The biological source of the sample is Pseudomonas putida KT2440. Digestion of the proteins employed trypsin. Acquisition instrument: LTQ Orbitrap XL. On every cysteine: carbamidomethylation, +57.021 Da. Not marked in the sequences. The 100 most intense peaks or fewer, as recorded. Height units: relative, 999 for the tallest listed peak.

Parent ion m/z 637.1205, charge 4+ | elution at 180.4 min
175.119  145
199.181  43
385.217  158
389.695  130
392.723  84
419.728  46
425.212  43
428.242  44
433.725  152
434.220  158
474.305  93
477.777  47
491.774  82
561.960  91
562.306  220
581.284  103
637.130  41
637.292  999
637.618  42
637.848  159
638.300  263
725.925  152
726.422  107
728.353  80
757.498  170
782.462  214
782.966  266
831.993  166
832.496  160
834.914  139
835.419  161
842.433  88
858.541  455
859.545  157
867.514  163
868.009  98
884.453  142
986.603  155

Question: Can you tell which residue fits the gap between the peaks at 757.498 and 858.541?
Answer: Gap 101.043: threonine (T), residue mass 101.048.

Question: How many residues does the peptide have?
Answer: 23 residues long.

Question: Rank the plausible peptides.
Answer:
1. RLDKNNAAVLLVDHQTGLLSLVR [0.90]

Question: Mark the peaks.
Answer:
* 175.119 = y1
* 385.217 = b3
* 433.725 = b8-17^2+
* 474.305 = y4
* 491.774 = b9^2+
* 725.925 = y13^2+
* 726.422 = y13^2+ iso1
* 757.498 = y7
* 782.462 = y14^2+
* 782.966 = y14^2+ iso1
* 831.993 = y15^2+
* 832.496 = y15^2+ iso1
* 858.541 = y8
* 859.545 = y8 iso1
* 867.514 = y16^2+
* 868.009 = y16^2+ iso1
* 986.603 = y9

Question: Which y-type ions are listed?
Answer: y1, y4, y7, y8, y9, y13, y14, y15 and y16.